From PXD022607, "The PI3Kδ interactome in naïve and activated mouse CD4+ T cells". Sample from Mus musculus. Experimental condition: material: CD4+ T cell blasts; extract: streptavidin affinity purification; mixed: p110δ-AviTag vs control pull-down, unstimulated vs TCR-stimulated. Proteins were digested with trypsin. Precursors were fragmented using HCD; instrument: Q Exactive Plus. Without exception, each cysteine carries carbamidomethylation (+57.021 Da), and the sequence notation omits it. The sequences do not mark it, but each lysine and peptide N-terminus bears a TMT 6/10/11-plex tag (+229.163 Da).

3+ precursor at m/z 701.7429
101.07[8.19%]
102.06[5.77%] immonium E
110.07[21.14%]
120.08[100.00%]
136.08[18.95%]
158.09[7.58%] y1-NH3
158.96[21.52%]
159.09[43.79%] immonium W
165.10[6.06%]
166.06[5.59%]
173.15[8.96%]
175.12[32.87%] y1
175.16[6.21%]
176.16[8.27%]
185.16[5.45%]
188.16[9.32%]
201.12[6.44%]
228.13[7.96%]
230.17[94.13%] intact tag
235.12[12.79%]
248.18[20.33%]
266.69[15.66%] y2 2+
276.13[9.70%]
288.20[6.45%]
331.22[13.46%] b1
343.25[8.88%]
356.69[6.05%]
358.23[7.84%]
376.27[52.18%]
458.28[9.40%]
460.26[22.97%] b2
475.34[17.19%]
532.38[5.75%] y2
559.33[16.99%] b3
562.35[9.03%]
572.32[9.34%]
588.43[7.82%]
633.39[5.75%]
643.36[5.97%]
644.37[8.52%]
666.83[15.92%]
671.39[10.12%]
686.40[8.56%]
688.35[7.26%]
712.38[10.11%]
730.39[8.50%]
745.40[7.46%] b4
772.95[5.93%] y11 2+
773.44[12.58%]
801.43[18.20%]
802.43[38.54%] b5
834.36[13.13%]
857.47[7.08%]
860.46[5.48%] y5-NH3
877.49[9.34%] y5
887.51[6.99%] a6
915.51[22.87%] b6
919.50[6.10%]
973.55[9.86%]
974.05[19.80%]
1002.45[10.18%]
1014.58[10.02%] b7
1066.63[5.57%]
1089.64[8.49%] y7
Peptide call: TEVWGLVLVSEEKR [almost certain, 99%]
Modified residues: only the fixed ones | Monoisotopic mass: 2102.2141 Da | Mass error: -3.5 ppm | Bonds covered: 10 of 13 | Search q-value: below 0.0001 | Observed mass: 2102.207 Da | Stretches of unproven order: L8-V9, S10-E12